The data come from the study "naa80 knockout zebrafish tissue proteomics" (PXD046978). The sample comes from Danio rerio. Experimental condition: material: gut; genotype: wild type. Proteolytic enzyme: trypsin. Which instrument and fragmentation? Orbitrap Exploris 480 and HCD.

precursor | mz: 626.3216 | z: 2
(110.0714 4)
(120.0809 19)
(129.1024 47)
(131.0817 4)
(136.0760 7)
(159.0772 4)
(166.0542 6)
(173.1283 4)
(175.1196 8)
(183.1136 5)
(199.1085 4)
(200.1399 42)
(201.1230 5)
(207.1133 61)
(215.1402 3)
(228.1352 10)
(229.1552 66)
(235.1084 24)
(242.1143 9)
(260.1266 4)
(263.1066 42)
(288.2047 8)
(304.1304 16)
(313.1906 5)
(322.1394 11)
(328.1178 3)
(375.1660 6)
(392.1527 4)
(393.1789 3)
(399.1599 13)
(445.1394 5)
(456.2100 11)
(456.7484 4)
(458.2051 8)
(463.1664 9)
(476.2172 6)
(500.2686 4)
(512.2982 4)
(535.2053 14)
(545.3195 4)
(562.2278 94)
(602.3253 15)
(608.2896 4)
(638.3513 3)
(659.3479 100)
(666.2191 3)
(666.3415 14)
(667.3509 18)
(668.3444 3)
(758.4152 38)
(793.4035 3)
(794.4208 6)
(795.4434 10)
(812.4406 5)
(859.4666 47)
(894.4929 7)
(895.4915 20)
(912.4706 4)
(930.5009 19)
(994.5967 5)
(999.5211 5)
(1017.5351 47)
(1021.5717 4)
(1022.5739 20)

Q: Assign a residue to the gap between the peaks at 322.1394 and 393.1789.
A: The interval measures 71.0395 and matches alanine (A), residue mass 71.0371.

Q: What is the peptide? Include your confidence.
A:
1. SFSATVGGQEIR (high, 99%)

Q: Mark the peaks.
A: immonium F (120.0809), int. SA-CO (131.0817), int. SA (159.0772), int. TV-CO (173.1283), y1 (175.1196), int. TV-H2O (183.1136), int. TV (201.1230), a2 (207.1133), b2 (235.1084), int. SAT-H2O (242.1143), int. SAT (260.1266), y2 (288.2047), b3-H2O (304.1304), b3 (322.1394), b4-H2O (375.1660), b4 (393.1789), y9-H2O^2+ (456.7484), b5-H2O (476.2172), y10-H2O^2+ (500.2686), y5 (602.3253), y6 (659.3479), y7 (758.4152), y8 (859.4666), y9 (930.5009), y10-H2O (999.5211), y10 (1017.5351)

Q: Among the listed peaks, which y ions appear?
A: y1, y2, y5, y6, y7, y8, y9 and y10.

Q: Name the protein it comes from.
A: Zgc:92481 (vwa5a, Q66HV5), residues 63 to 74.